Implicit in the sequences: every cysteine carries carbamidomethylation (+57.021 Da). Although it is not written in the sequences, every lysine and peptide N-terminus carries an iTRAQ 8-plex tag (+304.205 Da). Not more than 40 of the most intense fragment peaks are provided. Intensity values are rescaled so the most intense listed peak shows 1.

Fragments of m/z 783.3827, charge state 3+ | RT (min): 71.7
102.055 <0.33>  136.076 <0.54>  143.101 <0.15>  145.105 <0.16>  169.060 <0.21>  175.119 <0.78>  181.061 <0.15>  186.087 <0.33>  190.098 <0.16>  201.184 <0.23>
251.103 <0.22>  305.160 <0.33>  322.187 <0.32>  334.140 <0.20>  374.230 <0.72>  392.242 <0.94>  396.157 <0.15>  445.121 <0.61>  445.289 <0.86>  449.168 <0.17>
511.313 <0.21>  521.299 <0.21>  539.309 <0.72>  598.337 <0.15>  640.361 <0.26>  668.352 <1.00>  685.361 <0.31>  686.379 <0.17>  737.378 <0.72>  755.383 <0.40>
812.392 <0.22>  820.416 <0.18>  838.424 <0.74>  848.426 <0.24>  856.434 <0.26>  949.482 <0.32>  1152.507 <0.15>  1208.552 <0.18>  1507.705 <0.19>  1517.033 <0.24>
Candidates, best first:
  SFESTVGQGSDTYSYIFR	0.99
Elemental formula: C98[13C]7H154N25[15N]O35; Calculated monoisotopic mass: 2347.1275 Da; Mass error: -0.5 ppm; Intensity explained: 66%; Cleavages seen: 12 of 17; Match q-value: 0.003; Protein: Cation-dependent mannose-6-phosphate receptor (M6pr, Q6AY20); Location: 60-77; Order taken from the database: V6-Q8, G9-D11, Y15-I16
Fragment ions: 175.119 is y1 | 322.187 is y2 | 598.337 is y4 | 685.361 is y5 | 848.426 is y6 | 949.482 is y7 | 1208.552 is y10 | 392.242 is b1 | 539.309 is b2 | 668.352 is b3 | 755.383 is b4 | 856.434 is b5 | 305.160 is y2-17 | 521.299 is b2-18 | 737.378 is b4-18 | 838.424 is b5-18 | 511.313 is a2 | 640.361 is a3 | 186.087 is int. GQ | 251.103 is int. YS | 102.055 is imm(E) | 136.076 is imm(Y)

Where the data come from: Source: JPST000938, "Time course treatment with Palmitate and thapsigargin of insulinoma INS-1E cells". Source species: Rattus rattus. Recorded for this sample: material: INS-1E insulinoma cells; strain: INS-1E. Enzyme used for proteolysis: trypsin. Data were collected with HCD fragmentation on LTQ Orbitrap Velos.